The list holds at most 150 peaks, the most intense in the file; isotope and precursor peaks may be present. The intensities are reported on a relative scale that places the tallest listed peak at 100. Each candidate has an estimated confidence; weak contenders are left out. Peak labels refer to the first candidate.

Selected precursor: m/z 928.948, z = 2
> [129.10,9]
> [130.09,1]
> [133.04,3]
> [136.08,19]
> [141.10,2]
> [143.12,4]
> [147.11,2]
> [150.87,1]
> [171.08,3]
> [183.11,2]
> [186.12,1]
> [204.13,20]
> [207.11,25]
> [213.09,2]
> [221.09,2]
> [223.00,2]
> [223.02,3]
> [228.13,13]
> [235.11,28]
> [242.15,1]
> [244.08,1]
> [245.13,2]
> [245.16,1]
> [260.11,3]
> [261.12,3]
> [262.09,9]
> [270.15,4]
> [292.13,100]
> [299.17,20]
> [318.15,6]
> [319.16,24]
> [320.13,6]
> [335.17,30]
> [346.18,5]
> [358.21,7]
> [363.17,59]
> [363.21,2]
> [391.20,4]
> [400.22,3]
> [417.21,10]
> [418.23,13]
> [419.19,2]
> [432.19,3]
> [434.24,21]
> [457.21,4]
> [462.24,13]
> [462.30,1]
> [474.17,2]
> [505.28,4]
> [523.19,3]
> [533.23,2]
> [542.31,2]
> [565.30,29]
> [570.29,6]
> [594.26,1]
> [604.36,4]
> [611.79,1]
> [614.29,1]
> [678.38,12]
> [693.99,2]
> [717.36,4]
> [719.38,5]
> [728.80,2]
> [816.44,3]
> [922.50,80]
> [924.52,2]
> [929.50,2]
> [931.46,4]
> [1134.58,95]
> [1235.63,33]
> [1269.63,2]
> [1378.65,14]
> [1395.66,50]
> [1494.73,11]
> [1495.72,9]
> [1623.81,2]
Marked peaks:
y1	147.11
y2	204.13
y3	319.16
y4	418.23
y5	565.30
y6	678.38
y8	922.50
y10	1134.58
y11	1235.63
y12	1395.66
y13	1494.73
b2	235.11
b3	292.13
b4	363.17
y1-H2O	129.10
y1-NH3	130.09
y2-H2O	186.12
y4-H2O	400.22
y12-NH3	1378.65
a2	207.11
a4	335.17
int(PD)	213.09
int(YG)	221.09
int(GAV)	228.13
int(C(+57.02)T-H2O)	244.08
int(PF)	245.13
int(VC(+57.02))	260.11
int(C(+57.02)T)	262.09
int(PFL)	358.21
int(YGAV)	391.20
int(PDPF)	457.21
int(C(+57.02)TPD)	474.17
int(PFLF)	505.28
int(PDPFL)	570.29
int(PDPFLF)	717.36
int(PFLFVD)	719.38
C(cam) immonium	133.04
Y immonium	136.08
Ranked matches:
* AYGAVC(+57.02)TPDPFLFVDGK [secure, 99%]
Modifications: carbamidomethylation on C6 | Theoretical neutral mass: 1855.8815 Da | Matched intensity: 82% | Bond coverage: 13 of 16 | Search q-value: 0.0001 | Protein: Thioredoxin domain-containing protein (NVIE_011030, A0A060HQ75) | Protein positions: 115-131 | Taxon: Nitrososphaera viennensis | Measured neutral mass: 1855.881 Da | Order not shown by the fragments: A1-Y2, P8-D9, P10-F11

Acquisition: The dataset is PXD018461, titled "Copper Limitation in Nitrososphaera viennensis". The origin of the sample is Nitrososphaera viennensis EN76. The sample: strain: EN76; material: cells; treatment: copper limitation (TETA chelator); time: 13 days; extract: TRIzol protein extract. Proteolysis was carried out with trypsin. What were the spectra measured on? Q Exactive Plus. These are deconvoluted peaks, so an ion of higher charge, the precursor included, can appear at its 1+ m/z.